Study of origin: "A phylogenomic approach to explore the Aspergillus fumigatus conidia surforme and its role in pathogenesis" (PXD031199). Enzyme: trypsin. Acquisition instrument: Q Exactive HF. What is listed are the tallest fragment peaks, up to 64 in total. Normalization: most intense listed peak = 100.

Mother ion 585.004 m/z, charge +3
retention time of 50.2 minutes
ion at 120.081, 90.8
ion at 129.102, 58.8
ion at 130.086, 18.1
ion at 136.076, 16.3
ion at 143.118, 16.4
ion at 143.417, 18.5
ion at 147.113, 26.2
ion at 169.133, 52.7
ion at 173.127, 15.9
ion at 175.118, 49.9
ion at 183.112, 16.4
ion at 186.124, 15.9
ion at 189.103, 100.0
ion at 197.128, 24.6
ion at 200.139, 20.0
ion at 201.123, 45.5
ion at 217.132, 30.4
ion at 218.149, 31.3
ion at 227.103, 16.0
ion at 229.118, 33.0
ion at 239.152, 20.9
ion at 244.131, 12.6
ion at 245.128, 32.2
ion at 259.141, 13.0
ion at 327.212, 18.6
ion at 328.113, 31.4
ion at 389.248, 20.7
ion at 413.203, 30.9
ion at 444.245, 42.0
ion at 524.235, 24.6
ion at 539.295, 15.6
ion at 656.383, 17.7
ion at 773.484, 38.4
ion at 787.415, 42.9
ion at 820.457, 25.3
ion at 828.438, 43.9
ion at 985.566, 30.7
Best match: IDNVAVRPDGTLLLTR (0.90)
Modifications: none
Molecular formula: C76H133N23O24
Bonds covered: 7 of 15
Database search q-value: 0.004
Peak identities:
175.12: y1
186.12: y3-H2O 2+
201.12: a2
229.12: b2
259.14: y2-NH3
327.21: int AVR
389.25: y3
656.38: y12 2+
773.48: y7
820.46: y15 2+
985.57: y9